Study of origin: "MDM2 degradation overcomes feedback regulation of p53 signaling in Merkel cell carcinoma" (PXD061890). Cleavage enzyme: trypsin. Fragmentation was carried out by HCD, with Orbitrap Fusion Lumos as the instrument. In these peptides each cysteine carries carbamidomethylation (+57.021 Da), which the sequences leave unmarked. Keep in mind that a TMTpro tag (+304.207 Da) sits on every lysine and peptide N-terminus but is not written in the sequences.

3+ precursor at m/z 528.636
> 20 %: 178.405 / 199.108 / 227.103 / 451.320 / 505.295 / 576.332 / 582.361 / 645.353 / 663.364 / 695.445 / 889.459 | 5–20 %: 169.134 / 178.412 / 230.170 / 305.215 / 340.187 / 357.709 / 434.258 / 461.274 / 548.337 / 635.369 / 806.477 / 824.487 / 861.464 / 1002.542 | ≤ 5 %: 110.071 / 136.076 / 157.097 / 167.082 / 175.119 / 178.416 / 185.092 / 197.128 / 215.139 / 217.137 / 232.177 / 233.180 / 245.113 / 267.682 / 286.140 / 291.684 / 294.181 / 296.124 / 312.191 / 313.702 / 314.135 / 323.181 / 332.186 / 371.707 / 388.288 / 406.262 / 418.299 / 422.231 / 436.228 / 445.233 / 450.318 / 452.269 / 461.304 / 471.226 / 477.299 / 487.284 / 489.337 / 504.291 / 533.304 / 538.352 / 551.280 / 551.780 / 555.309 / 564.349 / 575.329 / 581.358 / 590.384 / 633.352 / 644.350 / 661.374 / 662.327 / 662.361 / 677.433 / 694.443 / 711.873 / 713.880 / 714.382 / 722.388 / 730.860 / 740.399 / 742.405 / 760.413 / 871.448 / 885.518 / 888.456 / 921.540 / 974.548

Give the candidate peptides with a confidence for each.
1. EAASPELMK (high)

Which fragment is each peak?
m/z 157.097: internal SP-CO
m/z 167.082: internal SP-H2O
m/z 185.092: internal SP
m/z 199.108: internal PE-CO
m/z 227.103: internal PE
m/z 291.684: y2^2+
m/z 296.124: internal SPE-H2O
m/z 305.215: tag ion
m/z 314.135: internal SPE
m/z 340.187: internal PEL
m/z 406.262: a1
m/z 434.258: b1
m/z 451.320: y1
m/z 452.269: y5-H2O^2+
m/z 461.274: y5^2+
m/z 471.226: internal PELM
m/z 477.299: a2
m/z 487.284: b2-H2O
m/z 505.295: b2
m/z 548.337: a3
m/z 564.349: y2-H2O
m/z 576.332: b3
m/z 582.361: y2
m/z 635.369: a4
m/z 645.353: b4-H2O
m/z 663.364: b4
m/z 677.433: y3-H2O
m/z 695.445: y3
m/z 742.405: b5-H2O
m/z 760.413: b5
m/z 806.477: y4-H2O
m/z 824.487: y4
m/z 861.464: a6
m/z 871.448: b6-H2O
m/z 889.459: b6
m/z 921.540: y5
m/z 974.548: a7
m/z 1002.542: b7

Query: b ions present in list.
b1, b2, b3, b4, b5, b6 and b7.

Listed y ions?
y1, y2, y3, y4 and y5.

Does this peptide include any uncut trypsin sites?
None were missed.